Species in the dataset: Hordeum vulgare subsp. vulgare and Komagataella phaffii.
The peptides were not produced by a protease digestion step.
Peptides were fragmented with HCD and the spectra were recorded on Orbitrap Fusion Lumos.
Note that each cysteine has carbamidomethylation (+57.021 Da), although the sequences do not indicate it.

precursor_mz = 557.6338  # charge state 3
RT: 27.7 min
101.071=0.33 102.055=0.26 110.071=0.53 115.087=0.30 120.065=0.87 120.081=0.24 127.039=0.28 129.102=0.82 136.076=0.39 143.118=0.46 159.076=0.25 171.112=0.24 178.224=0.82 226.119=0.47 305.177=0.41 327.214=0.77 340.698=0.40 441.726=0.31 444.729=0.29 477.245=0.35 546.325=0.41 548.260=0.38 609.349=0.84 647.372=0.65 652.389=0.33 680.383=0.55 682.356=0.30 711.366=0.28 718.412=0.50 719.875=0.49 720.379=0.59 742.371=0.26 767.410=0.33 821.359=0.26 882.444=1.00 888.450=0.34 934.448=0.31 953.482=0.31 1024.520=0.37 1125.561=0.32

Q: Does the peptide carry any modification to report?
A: No, there is none to report.

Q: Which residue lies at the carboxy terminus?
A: Threonine, written T.

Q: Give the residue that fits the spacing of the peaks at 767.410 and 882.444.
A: Measured gap 115.034 versus residue mass 115.027: a match to aspartate (D).

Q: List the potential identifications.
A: AVRPGQASDAATKQGIT 99%

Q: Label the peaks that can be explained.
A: 882.44 -> b(9), 120.07 -> y(1), 609.35 -> b(6), 327.21 -> b(3), 647.37 -> y(6), 720.38 -> b(15)^2 isotope, 680.38 -> b(7), 718.41 -> y(7), 719.88 -> b(15)^2, 143.12 -> a(2), 305.18 -> b(6)^2, 546.33 -> y(5), 340.70 -> b(7)^2, 1024.52 -> b(11), 477.25 -> b(10)^2, 652.39 -> a(7), 767.41 -> b(8), 101.07 -> Imm-Q, 1125.56 -> b(12), 441.73 -> b(9)^2, 953.48 -> b(10), 682.36 -> b(14)-H2O^2, 711.37 -> b(15)-NH3^2, 742.37 -> y(15)-NH3^2, 102.06 -> y(1)-H2O, 159.08 -> int(AS), 171.11 -> b(2)

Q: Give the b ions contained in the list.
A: b2, b3, b6, b7, b8, b9, b10, b11, b12 and b15.

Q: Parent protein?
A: Predicted protein (LOC123411107, F2DNE8, Hordeum vulgare), residues 85 to 101 (other genes whose proteins hold it: 1).

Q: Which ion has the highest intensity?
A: Identity of m/z 882.444: b(9) - the first 9 residues (AVRPGQASD), charge 1+.

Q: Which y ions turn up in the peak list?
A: y1, y5, y6 and y7.